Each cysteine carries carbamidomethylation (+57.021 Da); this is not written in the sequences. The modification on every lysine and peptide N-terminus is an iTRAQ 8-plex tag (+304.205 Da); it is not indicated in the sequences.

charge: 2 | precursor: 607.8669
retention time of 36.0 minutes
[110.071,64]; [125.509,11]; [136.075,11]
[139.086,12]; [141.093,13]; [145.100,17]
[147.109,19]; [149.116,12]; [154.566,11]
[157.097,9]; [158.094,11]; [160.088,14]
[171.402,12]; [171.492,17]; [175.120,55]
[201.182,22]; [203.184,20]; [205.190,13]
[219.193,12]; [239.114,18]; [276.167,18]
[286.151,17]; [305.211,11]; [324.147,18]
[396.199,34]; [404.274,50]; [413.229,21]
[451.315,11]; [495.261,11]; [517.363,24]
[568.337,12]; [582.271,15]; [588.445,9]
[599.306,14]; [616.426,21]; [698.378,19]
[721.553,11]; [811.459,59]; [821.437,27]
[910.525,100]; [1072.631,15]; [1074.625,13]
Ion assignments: 175.120 y1 +R, 276.167 y2 +T, 413.229 y3 +H, 599.306 y4 +W, 698.378 y5 +V, 811.459 y6 +L, 404.274 b1 +V, 517.363 b2 +L, 616.426 b3 +V, 158.094 y1-NH3, 396.199 y3-NH3, 582.271 y4-NH3, 588.445 a3, 239.114 int. HT, 324.147 int. WH, 110.071 imm H, 305.211 intact tag
Plausible peptides:
* VLVWHTR (99%)
Mods: only the fixed ones | Formula: C50[13C]7H91N16[15N]O12 | Calculated monoisotopic mass: 1213.7238 Da | Mass error: -3.8 ppm | Intensity explained: 51% | Observed mass: 1213.719 Da | Order not shown by the fragments: none

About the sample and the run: Source organism: Capra hircus. Sample conditions: strain: Anhui white goat; material: ovary; itraq mix: prepubertal and pubertal ovaries. The digest was prepared with trypsin. Instrument | Q Exactive HF.